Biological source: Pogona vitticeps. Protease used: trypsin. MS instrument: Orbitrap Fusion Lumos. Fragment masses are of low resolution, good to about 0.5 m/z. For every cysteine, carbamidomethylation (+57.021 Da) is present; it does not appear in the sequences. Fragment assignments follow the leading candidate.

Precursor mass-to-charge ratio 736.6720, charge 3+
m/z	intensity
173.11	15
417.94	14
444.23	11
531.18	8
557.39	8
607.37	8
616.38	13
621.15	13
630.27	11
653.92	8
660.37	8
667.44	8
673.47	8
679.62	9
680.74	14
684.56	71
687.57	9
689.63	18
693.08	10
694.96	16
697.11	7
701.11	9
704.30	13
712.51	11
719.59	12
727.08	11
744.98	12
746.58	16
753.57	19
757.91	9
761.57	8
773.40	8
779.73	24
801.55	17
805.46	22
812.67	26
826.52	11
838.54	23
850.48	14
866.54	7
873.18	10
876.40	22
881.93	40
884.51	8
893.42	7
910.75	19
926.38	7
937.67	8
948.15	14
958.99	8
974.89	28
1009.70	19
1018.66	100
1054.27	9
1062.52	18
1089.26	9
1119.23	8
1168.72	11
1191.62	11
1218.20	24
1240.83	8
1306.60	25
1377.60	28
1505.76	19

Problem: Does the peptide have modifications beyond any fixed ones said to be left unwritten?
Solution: No, there is none to report.

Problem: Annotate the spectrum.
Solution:
| m/z | ion |
|---|---|
| 444.23 | y3 |
| 557.39 | y4 |
| 704.30 | y5 |
| 805.46 | y6 |
| 876.40 | y7 |
| 1062.52 | y8 |
| 1191.62 | y9 |
| 1306.60 | y10 |
| 653.92 | y10²⁺ |
| 1377.60 | y11 |
| 689.63 | y11²⁺ |
| 1505.76 | y12 |
| 753.57 | y12²⁺ |
| 838.54 | y14²⁺ |
| 881.93 | y15²⁺ |
| 974.89 | y17²⁺ |
| 1018.66 | y18²⁺ |
| 679.62 | y18³⁺ |
| 1054.27 | y19²⁺ |
| 173.11 | b2 |
| 826.52 | b16²⁺ |
| 937.67 | y16-H2O²⁺ |
| 1009.70 | y18-H2O²⁺ |
| 884.51 | b10-H2O |

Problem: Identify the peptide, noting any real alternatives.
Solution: TASGESGIQADEWATFLHCK (99%)